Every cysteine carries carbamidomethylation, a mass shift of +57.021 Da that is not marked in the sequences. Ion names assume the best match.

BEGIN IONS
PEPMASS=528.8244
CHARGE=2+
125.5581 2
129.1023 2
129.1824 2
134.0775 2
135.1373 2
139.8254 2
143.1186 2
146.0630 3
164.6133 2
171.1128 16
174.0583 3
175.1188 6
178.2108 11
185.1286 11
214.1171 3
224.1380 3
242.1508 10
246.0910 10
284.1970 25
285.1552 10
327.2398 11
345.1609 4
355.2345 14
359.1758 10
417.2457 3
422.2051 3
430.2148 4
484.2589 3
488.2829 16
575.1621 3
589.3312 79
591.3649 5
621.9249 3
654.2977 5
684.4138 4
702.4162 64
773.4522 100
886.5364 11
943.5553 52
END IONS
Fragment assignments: 175.1188 y1 +R, 417.2457 y3 +LE, 488.2829 y4 +A, 589.3312 y5 +T, 702.4162 y6 +L, 773.4522 y7 +A, 886.5364 y8 +L, 943.5553 y9 +G, 171.1128 b2 +LG, 284.1970 b3 +L, 355.2345 b4 +A, 143.1186 a2, 327.2398 a4, 185.1286 internal-LA, 242.1508 internal-GLA
Best candidate: LGLALTALER - firm, 99%
Elemental formula: C47H85N13O14
Precursor error: +0.3 ppm
Explained intensity: 81%
Bond coverage: 8 of 9
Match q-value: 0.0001
Precursor neutral mass: 1055.634 Da
Order taken from the database: L8-E9

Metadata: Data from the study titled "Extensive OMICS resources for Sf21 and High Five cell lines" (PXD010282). Species in the dataset: Spodoptera frugiperda and Trichoplusia ni. Sample details: strain: High Five; material: cells; extract: tryptic peptides, high pH reversed-phase prefractionated; method: MaxQuant Andromeda peak list, HCD FTMS. Digest: trypsin. Fragments with a clear isotope pattern were recalculated as singly charged ions.